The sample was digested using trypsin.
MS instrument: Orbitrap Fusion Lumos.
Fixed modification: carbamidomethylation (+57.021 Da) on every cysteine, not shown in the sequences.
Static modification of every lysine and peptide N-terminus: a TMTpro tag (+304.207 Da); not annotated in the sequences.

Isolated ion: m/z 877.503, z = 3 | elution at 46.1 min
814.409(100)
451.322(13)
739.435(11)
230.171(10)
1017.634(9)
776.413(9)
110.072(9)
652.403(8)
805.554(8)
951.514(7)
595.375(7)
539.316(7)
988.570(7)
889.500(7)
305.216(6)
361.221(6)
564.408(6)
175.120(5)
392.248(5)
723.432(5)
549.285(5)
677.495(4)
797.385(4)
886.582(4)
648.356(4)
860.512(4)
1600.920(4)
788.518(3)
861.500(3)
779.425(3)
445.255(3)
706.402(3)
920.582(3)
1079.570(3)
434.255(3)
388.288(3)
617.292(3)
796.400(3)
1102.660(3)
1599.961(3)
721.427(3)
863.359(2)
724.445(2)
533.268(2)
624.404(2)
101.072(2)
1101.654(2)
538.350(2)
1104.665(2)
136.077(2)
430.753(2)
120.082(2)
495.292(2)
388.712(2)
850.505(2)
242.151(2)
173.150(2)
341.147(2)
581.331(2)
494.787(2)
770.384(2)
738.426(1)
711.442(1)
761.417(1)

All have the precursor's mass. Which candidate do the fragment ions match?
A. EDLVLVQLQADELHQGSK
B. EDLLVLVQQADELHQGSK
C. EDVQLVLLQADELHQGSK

C - EDVQLVLLQADELHQGSK.

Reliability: 90%
Assigned peaks: 451.322 is y1+; 776.413 is b4+; 110.072 is immonium H; 595.375 is y3+; 988.570 is b6+; 889.500 is b5+; 305.216 is tag ion; 723.432 is y4+; 549.285 is b2+; 648.356 is b3+; 861.500 is a5+; 706.402 is y4-NH3+; 434.255 is b1+; 101.072 is immonium Q; 1101.654 is b7+; 538.350 is y2+; 430.753 is y5++
Probably co-isolated: SFLSPNQILK/2 at m/z 878.04, with 539.316 is b2+; 564.408 is y2+; 652.403 is b3+; 677.495 is y3+; 739.435 is b4+; 805.554 is y4+